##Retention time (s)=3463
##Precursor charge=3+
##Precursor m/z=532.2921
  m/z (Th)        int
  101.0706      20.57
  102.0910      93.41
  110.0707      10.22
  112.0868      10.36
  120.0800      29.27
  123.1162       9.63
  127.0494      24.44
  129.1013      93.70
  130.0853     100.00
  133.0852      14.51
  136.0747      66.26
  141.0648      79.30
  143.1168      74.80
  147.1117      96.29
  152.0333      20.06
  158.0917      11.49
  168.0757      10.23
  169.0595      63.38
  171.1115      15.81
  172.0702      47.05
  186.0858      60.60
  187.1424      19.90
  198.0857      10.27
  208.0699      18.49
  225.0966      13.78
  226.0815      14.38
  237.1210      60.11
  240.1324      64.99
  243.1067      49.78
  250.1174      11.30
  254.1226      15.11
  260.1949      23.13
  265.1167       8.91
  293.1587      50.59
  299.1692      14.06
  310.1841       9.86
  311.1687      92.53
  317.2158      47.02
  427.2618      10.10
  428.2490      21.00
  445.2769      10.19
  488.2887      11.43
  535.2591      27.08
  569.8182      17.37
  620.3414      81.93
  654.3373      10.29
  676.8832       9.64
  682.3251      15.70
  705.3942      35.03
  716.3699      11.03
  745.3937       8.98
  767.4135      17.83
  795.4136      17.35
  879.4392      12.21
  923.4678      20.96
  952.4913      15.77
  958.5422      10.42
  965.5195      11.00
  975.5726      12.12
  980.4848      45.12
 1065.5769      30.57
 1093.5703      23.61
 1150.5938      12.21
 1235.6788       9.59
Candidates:
* ANGITYNRFIQGLK - 99%
Modifications: none
Molecular formula: C72H115N21O20
Share of listed intensity explained: 61%
From protein: Large ribosomal subunit protein bL20 (rplT, O88058)
Protein positions: 71-84
Taxon: Streptomyces coelicolor
Observed mass: 1593.854 Da
Residues whose order the peaks leave open: A1-N2, N7-I10
Peak annotations: y1-NH3 = 130.0853; y1 = 147.1117; y1-H2O = 129.1013; y10²⁺ = 620.3414; int(GI-CO) = 143.1168; Y immonium = 136.0747; b2-NH3 = 169.0595; b2 = 186.0858; int(TY-CO) = 237.1210; b3 = 243.1067; int(NG) = 172.0702; y3 = 317.2158; y12²⁺ = 705.3942; F immonium = 120.0800; int(TYNR) = 535.2591; y2 = 260.1949; y4-NH3 = 428.2490; Q immonium = 101.0706; y9²⁺ = 569.8182; int(GI) = 171.1115; b3-NH3 = 226.0815; int(IQG) = 299.1692; b3-H2O = 225.0966; b10 = 1150.5938; y8 = 975.5726; a2 = 158.0917; y8²⁺ = 488.2887; b13-NH3²⁺ = 716.3699; y8-NH3 = 958.5422; R-NH3 immonium = 112.0868; b2-H2O = 168.0757; y4 = 445.2769; y4-H2O = 427.2618; y11²⁺ = 676.8832; int(TY) = 265.1167

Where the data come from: The sample analysed here came from Streptomyces coelicolor A3(2). Experimental condition: strain: A3(2); material: 70S ribosome fraction; genotype: wild type; treatment: untreated. Enzyme: trypsin. Fragmentation by HCD; spectra measured on Q Exactive.